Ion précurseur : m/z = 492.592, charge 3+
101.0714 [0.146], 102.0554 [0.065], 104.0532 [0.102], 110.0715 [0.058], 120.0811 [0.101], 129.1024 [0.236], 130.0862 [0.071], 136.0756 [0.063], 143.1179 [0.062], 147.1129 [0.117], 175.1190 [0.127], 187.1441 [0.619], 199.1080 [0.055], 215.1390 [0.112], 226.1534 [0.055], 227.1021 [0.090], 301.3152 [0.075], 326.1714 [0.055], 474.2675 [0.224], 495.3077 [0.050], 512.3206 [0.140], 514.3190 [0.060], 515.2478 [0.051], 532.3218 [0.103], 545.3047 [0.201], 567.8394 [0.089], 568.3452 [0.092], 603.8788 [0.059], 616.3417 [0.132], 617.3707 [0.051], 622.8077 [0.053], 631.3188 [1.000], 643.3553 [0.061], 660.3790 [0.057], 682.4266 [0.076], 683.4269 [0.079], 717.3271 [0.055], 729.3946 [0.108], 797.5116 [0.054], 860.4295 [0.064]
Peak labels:
mz,ion
175.1190,y1 +R
474.2675,y4 +GLE
545.3047,y5 +A
616.3417,y6 +A
631.3188,y12++
215.1390,b2 +TL
729.3946,b7
860.4295,b8 +M
622.8077,y12-NH3++
187.1441,a2
102.0554,immonium E
104.0532,immonium M
Putative peptide: TLPRSSSMAAGLER - strong
PTMs: none
Chemical formula: C60H106N20O21S
Matched intensity: 55%
Backbone bonds with an ion: 6 of 13
Species: Mus musculus
Neutral mass: 1474.754 Da
Probable co-eluting peptide: RLLELGPKPEVAQQTRK [z=4] - y1 147.1129, b4 512.3206, y4 532.3218, y5 660.3790, b6 682.4266

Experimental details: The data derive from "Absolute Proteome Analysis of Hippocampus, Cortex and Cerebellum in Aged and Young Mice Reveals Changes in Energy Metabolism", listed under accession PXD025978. Sample from Mus musculus. Sample details: strain: C57BL/10J; extract: SDS lysate, MED FASP LysC and trypsin digest. Peptides were generated by digestion with trypsin. MS instrument: Q Exactive HF | fragmentation: HCD.